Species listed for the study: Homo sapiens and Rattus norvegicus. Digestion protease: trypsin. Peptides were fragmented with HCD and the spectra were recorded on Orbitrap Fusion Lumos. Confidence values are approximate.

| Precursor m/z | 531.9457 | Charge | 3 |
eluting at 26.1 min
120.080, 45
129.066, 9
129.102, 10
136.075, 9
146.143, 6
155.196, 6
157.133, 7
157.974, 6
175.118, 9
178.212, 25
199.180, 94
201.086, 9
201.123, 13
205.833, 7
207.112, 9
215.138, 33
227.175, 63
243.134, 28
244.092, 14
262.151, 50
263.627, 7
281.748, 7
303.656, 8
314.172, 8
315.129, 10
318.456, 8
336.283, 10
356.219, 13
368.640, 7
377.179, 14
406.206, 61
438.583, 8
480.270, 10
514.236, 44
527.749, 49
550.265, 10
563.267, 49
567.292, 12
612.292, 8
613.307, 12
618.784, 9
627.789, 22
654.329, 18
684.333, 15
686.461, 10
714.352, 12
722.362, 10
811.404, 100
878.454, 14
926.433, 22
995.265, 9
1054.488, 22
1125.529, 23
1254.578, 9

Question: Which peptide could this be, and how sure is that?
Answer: LLLEAGADPTVHDSR
Probability correct: 99%

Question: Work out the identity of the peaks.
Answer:
129.066,int. AG
175.118,y1
199.180,a2
201.086,int. EA
201.123,int. TV
215.138,int. LE-CO
227.175,b2
243.134,int. LE
244.092,int. GAD
262.151,y2
314.172,int. LEA
315.129,int. AGAD
356.219,int. LLE
377.179,y3
406.206,y7++
514.236,y4
527.749,y10++
550.265,int. PTVHD
563.267,y11++
613.307,y5
618.784,y12-H2O++
627.789,y12++
684.333,y13++
714.352,y6
811.404,y7
926.433,y8
1054.488,y10
1125.529,y11
1254.578,y12

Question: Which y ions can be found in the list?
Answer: y1, y2, y3, y4, y5, y6, y7, y8, y10, y11, y12 and y13.

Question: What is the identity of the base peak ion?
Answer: At m/z 811.404: y7, corresponding to the last 7 residues (PTVHDSR), charge 1+.